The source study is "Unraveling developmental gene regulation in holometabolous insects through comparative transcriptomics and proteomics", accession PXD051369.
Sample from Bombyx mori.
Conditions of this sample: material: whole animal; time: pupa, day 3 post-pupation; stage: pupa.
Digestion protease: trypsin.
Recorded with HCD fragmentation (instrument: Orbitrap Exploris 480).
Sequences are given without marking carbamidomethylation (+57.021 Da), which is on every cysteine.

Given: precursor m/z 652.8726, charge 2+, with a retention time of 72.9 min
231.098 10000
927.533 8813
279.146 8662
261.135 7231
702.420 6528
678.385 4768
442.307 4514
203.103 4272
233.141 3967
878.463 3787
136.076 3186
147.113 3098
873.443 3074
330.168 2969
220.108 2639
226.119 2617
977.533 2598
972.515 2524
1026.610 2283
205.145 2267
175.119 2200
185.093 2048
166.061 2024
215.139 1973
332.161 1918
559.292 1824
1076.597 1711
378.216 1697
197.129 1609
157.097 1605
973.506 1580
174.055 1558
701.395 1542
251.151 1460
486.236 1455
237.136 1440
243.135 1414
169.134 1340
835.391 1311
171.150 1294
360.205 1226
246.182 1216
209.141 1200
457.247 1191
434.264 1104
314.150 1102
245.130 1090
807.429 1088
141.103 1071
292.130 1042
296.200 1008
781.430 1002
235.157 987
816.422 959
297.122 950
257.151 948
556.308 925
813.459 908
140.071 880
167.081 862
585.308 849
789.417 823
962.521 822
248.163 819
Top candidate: [Acetyl]-VHVPQPYPVVK (85%); else something unlisted (15%)
PTMs: acetylation on the N-terminus; Calculated monoisotopic mass: 1303.7289 Da; Error: +1.4 ppm; Share of listed intensity explained: 37%; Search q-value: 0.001; Observed mass: 1303.731 Da
Fragment ions:
- y_1, 147.113
- y_2, 246.182
- y_4, 442.307
- y_6, 702.420
- y_8, 927.533
- y_9, 1026.610
- b_2, 279.146
- b_3, 378.216
- y_7-NH3, 813.459
- b_2-H2O, 261.135
- b_3-H2O, 360.205
- a_2, 251.151
- internal PVV, 296.200
- internal PYPV, 457.247
- internal PQPY, 486.236
- imm Y, 136.076